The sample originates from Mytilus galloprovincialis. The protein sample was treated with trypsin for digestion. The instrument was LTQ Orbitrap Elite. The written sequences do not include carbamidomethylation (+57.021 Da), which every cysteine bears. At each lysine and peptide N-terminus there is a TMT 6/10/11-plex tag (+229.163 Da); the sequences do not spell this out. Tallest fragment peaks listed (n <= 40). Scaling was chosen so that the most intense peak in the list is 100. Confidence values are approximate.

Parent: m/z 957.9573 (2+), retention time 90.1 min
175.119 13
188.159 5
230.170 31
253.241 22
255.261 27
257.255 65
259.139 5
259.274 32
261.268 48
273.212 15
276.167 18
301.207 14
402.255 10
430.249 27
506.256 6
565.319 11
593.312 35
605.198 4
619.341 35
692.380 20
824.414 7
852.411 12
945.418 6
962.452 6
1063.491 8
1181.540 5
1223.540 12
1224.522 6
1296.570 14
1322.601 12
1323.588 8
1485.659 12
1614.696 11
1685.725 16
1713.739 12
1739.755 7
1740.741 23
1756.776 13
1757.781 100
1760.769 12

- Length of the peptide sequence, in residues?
  The peptide has 14 residues.

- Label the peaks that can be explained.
  175.12	y(1)
276.17	y(2)
506.26	y(4)
619.34	y(5)
962.45	y(8)
1063.49	y(9)
1223.54	y(10)
1322.60	y(11)
1485.66	y(12)
1614.70	y(13)
301.21	b(1)
430.25	b(2)
593.31	b(3)
692.38	b(4)
852.41	b(5)
1181.54	b(8)
1296.57	b(9)
259.14	y(2)-NH3
945.42	y(8)-NH3
273.21	a(1)
402.26	a(2)
565.32	a(3)
824.41	a(5)
230.17	intact tag

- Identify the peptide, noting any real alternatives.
  AEYVCTNNDITETR
Confidence: 99%
Close rivals: nothing close

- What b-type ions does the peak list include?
  b1, b2, b3, b4, b5, b8 and b9.